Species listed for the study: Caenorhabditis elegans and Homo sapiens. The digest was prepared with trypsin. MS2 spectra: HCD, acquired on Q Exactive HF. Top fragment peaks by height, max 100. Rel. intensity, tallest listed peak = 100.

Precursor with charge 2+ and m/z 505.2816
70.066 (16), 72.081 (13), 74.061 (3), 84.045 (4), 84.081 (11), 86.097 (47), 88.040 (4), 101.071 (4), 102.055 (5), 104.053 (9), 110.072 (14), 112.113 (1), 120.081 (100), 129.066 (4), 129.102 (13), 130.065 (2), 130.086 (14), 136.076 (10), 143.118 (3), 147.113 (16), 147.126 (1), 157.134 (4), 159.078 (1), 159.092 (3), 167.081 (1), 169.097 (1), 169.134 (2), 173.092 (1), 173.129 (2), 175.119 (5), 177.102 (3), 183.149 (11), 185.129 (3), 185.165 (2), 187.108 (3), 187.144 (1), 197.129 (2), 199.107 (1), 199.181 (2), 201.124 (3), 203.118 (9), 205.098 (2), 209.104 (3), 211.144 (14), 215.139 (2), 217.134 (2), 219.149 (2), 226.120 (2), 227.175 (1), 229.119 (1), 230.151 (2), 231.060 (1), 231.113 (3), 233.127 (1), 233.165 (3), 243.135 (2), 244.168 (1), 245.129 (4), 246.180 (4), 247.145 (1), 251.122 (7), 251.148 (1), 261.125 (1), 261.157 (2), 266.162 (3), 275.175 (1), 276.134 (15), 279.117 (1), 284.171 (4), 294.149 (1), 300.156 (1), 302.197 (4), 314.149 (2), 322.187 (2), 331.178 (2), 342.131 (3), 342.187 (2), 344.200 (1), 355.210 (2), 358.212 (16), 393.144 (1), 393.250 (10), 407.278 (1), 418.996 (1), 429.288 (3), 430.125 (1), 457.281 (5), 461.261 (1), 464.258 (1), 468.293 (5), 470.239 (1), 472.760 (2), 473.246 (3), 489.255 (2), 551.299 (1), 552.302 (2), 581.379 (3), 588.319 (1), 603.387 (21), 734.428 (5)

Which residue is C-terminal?
Lysine, written K.

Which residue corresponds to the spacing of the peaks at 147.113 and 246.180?
The two peaks differ by 99.067; this matches valine (V), residue mass 99.068.

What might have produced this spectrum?
AGFMPIFVK (confidence 98%)

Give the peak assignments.
70.066: imm. P, 72.081: imm. V, 84.081: imm. K-NH3, 86.097: imm. L/I, 101.071: a2, 104.053: imm. M, 120.081: imm. F, 129.066: b2, 129.102: y1-H2O, 130.086: y1-NH3, 147.113: y1, 177.102: internal GF-CO, 183.149: internal PI-CO, 205.098: internal GF, 211.144: internal PI, 219.149: internal FV-CO, 233.165: internal IF-CO, 246.180: y2, 247.145: internal FV, 251.122: internal FM-CO, 261.157: internal IF, 276.134: b3, 279.117: internal FM, 302.197: y5²⁺, 342.187: internal MPI, 358.212: internal PIF, 393.250: y3, 457.281: internal PIFV, 489.255: internal FMPI, 603.387: y5, 734.428: y6